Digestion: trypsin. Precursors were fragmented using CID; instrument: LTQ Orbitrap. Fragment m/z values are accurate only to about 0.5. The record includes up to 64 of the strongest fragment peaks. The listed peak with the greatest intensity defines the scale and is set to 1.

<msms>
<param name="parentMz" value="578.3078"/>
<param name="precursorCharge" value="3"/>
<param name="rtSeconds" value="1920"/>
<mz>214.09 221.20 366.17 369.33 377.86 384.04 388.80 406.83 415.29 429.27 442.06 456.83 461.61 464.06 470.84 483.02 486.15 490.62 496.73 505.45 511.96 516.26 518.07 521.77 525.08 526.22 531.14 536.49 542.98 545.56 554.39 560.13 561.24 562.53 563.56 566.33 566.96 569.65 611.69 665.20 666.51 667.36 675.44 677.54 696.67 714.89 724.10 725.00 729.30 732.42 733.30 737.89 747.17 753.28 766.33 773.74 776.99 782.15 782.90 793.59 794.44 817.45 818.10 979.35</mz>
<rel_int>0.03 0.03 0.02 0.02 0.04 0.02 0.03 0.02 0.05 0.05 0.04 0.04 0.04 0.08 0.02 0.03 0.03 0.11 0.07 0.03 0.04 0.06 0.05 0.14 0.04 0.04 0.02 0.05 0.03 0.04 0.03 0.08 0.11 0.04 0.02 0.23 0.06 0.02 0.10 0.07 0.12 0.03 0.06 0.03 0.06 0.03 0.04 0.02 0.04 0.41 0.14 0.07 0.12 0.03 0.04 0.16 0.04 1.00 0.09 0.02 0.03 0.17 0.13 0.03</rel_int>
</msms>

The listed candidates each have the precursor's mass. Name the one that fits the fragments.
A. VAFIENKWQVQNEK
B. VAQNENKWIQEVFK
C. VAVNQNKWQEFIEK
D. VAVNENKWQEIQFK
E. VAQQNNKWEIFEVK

C fits best. How many b and y ions match? 6 for A, 4 for B, 17 for C, 8 for D and 3 for E.

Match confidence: 99%
Ions assigned:
979.35: y7
490.62: y7++
554.39: y8++
611.69: y9++
675.44: y10++
732.42: y11++
782.15: y12++
521.77: y12+++
817.45: y13++
377.86: b7++
470.84: b8++
666.51: y10-H2O++
366.17: b4-H2O